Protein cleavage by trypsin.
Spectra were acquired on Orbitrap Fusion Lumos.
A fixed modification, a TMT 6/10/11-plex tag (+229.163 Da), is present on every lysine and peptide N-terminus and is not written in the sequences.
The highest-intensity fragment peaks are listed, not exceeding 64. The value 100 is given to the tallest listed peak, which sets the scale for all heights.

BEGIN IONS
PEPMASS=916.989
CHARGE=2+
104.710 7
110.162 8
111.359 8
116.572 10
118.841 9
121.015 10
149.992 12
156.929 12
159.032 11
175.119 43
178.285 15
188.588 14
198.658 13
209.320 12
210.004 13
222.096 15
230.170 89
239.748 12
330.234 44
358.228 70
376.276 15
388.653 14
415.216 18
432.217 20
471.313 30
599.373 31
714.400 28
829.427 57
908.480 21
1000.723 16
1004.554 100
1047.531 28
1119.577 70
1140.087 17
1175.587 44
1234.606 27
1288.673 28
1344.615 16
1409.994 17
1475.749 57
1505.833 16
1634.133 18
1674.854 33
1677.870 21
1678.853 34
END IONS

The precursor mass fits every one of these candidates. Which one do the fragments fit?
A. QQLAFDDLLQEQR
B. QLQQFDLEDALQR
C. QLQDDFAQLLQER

The peptide is QLQDDFAQLLQER (C). b and y ions that find a matching peak: 7 for A, 6 for B and 14 for C.

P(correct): 99%
Explained peaks: 175.119 y1, 230.170 tag ion, 330.234 a1, 358.228 b1, 432.217 y3, 471.313 b2, 599.373 b3, 714.400 b4, 829.427 b5, 908.480 precursor-NH3++, 1004.554 y8, 1047.531 b7, 1119.577 y9, 1175.587 b8, 1234.606 y10, 1288.673 b9, 1475.749 y12